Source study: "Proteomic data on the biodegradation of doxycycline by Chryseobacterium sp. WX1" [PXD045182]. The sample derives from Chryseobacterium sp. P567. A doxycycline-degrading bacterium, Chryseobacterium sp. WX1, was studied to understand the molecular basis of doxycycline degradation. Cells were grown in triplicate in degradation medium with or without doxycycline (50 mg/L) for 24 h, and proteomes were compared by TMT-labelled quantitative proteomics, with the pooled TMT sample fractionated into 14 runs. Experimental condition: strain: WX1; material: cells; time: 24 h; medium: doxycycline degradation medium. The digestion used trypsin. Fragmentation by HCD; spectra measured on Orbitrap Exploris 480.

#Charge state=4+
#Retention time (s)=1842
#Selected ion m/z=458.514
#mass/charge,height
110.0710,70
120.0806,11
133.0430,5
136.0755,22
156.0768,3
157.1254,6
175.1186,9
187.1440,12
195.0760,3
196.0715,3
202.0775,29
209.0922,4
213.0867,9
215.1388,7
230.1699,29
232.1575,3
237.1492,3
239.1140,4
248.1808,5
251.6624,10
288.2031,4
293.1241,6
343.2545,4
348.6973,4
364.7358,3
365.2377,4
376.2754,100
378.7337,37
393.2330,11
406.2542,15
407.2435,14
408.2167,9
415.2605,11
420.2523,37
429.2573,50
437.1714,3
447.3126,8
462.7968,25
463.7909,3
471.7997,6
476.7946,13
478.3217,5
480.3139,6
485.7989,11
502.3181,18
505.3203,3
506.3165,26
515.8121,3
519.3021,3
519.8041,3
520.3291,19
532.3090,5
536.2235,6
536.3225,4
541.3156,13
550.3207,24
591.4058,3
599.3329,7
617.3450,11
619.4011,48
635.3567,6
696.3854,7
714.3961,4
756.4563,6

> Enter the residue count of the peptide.
Residues: 12.

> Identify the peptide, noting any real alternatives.
1. [+229.1629]-YILHTIEPDGSK[+229.1629], probability 99%

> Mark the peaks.
immonium H 110.07; immonium Y 136.08; int(TI-CO) 187.14; int(PD) 213.09; int(TI) 215.14; cleaved tag 230.17; y2^2 232.16; int(HT) 239.11; y3-H2O^2 251.66; a1 365.24; y1 376.28; b4^2 378.73; b1 393.23; b5-H2O^2 420.25; b5^2 429.26; b6-H2O^2 476.79; a2 478.32; b6^2 485.80; y3-H2O 502.32; b2 506.32; y3 520.33; b7-H2O^2 541.32; b7^2 550.32; a3 591.41; y4-H2O 617.35; b3 619.40; y4 635.36; y5-H2O 714.40; b4 756.46

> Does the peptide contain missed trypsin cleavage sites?
Zero.

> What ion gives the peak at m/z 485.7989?
You are looking at b6^2 at m/z 485.7989, which corresponds to the first 6 residues (YILHTI), charge 2+.

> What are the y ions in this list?
y1, y2, y3 and y4.

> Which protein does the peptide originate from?
Peptidyl-prolyl cis-trans isomerase (EU348_13940, A0A411DPC2, Chryseobacterium indologenes), residues 13 to 24; number of other genes with the same peptide: 2.